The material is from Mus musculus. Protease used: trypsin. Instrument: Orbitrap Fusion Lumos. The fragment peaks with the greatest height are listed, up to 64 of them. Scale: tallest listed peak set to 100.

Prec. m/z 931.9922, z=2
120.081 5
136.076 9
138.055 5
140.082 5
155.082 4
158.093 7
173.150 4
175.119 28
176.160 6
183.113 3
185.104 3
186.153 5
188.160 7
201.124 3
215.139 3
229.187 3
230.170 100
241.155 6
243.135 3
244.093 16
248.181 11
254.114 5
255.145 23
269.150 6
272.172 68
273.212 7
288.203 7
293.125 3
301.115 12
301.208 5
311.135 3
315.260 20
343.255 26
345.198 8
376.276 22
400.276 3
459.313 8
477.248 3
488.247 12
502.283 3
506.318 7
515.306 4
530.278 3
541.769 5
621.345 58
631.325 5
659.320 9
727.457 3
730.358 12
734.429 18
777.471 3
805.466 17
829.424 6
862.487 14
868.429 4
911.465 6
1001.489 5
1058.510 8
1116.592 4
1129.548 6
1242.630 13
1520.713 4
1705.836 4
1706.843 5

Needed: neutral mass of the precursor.
Mass (neutral) 1861.970 Da, computed as (m/z − 1.00728) × 2.

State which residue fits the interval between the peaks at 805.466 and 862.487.
Delta = 57.021; match: glycine (G) (residue mass 57.021).

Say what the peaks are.
175.119 [y1]; 272.172 [y2]; 488.247 [y4]; 1001.489 [y9]; 1058.510 [y10]; 1129.548 [y11]; 1242.630 [y12]; 1520.713 [y14]; 343.255 [b1]; 506.318 [b2]; 621.345 [b3]; 734.429 [b4]; 805.466 [b5]; 862.487 [b6]; 158.093 [y1-NH3]; 255.145 [y2-NH3]; 315.260 [a1]; 777.471 [a5]; 155.082 [int GP]; 183.113 [int SI-H2O]; 201.124 [int SI]; 215.139 [int IE-CO]; 243.135 [int IE]; 136.076 [imm Y]; 230.170 [cleaved tag]

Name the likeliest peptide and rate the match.
- [TMT6plex]-LYDLAGPSSIESEPR (confidence 99%)
Probable co-eluting peptide: [TMT6plex]-DGQEAVFAYYDK[TMT6plex], charge 2, m/z 932.48; its peaks: 376.276 [y1]; 530.278 [b3]; 659.320 [b4]; 730.358 [b5]; 829.424 [b6]